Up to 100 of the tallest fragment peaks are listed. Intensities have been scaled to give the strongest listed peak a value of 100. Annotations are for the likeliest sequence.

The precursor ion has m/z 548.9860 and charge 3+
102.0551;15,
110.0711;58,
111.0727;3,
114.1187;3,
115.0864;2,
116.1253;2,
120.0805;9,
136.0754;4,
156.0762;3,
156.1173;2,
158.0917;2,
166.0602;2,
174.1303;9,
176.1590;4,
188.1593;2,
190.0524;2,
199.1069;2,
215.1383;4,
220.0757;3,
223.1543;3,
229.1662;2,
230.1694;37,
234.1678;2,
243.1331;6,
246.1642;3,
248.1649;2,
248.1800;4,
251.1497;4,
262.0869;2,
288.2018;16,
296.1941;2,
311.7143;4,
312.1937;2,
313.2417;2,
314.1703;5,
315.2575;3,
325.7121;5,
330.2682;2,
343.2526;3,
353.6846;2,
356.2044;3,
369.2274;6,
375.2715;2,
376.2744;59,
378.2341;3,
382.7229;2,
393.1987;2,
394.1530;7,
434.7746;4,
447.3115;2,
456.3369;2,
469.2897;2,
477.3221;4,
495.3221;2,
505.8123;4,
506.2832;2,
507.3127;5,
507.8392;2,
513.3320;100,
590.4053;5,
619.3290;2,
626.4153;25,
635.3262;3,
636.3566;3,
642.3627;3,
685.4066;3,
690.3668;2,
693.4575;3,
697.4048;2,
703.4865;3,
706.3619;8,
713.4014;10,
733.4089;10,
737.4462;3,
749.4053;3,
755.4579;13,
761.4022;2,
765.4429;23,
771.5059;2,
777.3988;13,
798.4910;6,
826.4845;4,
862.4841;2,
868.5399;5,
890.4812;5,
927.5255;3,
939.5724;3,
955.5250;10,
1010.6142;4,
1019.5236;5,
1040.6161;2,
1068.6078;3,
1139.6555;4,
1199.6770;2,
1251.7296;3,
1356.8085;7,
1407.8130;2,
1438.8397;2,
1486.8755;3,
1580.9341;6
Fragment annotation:
513.3320  y2
376.2744  y1
110.0711  immonium H
230.1694  tag ion
626.4153  y3
102.0551  immonium E
755.4579  y4
777.3988  b5
706.3619  b4
243.1331  int LE
369.2274  y4-H2O++
868.5399  y5
890.4812  b6
1019.5236  b7
314.1703  int LEA
251.1497  int LH
1139.6555  y8
215.1383  int LE-CO
505.8123  y7++
434.7746  y5++
1010.6142  y7
378.2341  y4++
223.1543  int LH-CO
749.4053  a5
939.5724  y6
111.0727  immonium H isotope
635.3262  b3
737.4462  y4-H2O
506.2832  b2
393.1987  b1
862.4841  a6
495.3221  y2-H2O
Putative peptide: (tmt)-M(diox)LEAALELHK(tmt) (probable, 90%)
Modified residues: a TMT 6/10/11-plex tag on the N-terminus, dioxidation on M1 and a TMT 6/10/11-plex tag on K10
Theoretical neutral mass: 1643.9322 Da
Intensity explained: 62%
Cleavages seen: 9 of 9
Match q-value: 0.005
Protein's organism: Nematostella vectensis

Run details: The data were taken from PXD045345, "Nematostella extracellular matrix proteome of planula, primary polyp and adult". Derived from Nematostella vectensis. The digest was prepared with trypsin. Recorded on Q Exactive.